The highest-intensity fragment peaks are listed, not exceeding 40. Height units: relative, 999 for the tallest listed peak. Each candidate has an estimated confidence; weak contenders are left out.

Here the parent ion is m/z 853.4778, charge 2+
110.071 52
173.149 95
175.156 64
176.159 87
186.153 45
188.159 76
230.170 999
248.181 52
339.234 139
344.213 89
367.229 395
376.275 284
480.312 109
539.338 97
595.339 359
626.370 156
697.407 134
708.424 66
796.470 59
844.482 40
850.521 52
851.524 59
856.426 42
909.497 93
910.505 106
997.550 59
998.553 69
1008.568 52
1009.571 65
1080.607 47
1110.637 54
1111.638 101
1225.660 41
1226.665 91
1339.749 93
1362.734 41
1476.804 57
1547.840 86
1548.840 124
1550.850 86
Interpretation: [TMT6plex]-HLDLSNVASYK[TMT6plex] isolated at M+1
Certainty: fairly confident, 90%
Modifications: a TMT 6/10/11-plex tag on the N-terminus and a TMT 6/10/11-plex tag on K11; Intensity explained: 74%; Bond coverage: 9 of 10; Organism: Mus musculus; Precursor neutral mass: 1704.941 Da (M+1 peak); Stretches of unproven order: S5-N6
Assignments: Imm-H 110.071 | cleaved tag 230.170 | a1 339.234 | b1 367.229 | y1 376.275 | b2 480.312 | y2 539.338 | b3 595.339 | y3 626.370 | y4 697.407 | b4 708.424 | y5 796.470 | b6 909.497 | b6+i 910.505 | y7 997.550 | y7+i 998.553 | b7 1008.568 | b7+i 1009.571 | y8 1110.637 | y8+i 1111.638 | y9 1225.660 | y9+i 1226.665

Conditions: The sample material stems from Mus musculus. Sample conditions: material: primary lung fibroblasts; tmt channels: control, hypoosmotic, hyperosmotic, low temperature, high temperature (duplicates) mixed in one run. Digestion of the proteins employed trypsin. The fragmentation method was HCD, and the measurements were made on Q Exactive.